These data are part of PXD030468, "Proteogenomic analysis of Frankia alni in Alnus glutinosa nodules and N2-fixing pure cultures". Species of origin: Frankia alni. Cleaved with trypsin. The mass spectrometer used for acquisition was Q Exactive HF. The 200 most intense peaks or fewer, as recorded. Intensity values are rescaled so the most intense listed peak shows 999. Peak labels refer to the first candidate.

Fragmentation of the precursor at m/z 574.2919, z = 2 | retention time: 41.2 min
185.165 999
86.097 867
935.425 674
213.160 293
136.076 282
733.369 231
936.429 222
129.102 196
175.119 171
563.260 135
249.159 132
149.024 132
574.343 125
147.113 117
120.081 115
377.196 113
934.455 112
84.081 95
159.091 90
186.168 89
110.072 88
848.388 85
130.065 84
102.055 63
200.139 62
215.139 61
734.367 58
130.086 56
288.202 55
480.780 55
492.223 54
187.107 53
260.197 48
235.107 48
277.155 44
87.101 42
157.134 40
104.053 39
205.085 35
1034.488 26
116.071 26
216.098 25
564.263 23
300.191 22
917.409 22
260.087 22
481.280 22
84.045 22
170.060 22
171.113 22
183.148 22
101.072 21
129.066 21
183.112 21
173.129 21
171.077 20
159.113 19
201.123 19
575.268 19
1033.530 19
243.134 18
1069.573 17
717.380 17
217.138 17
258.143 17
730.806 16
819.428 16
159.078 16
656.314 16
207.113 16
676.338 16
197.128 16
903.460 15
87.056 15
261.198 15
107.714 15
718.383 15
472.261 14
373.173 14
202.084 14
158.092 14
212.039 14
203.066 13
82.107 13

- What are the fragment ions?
  175.119: y1 +R, 377.196: y3 +AM, 492.223: y4 +D, 563.260: y5 +A, 676.338: y6 +L, 733.369: y7 +G, 848.388: y8 +D, 935.425: y9 +S, 1034.488: y10 +V, 213.160: b2 +LV, 300.191: b3 +S, 158.092: y1-NH3, 917.409: y9-H2O, 185.165: a2, 159.113: int. VS-CO, 171.113: int. GL, 187.107: int. VS, 203.066: int. SD, 260.087: int. SDG, 373.173: int. SDGL, 86.097: L/I immonium, 104.053: M immonium, 87.101: L/I immonium+i, 186.168: a2+i, 564.263: y5+i, 734.367: y7+i, 936.429: y9+i

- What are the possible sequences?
  LVSDGLADAMR
Posterior probability: 99%

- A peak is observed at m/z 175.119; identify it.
  That peak, m/z 175.119, is y1: the last residue (R), charge 1+.

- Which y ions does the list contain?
  y1, y3, y4, y5, y6, y7, y8, y9 and y10.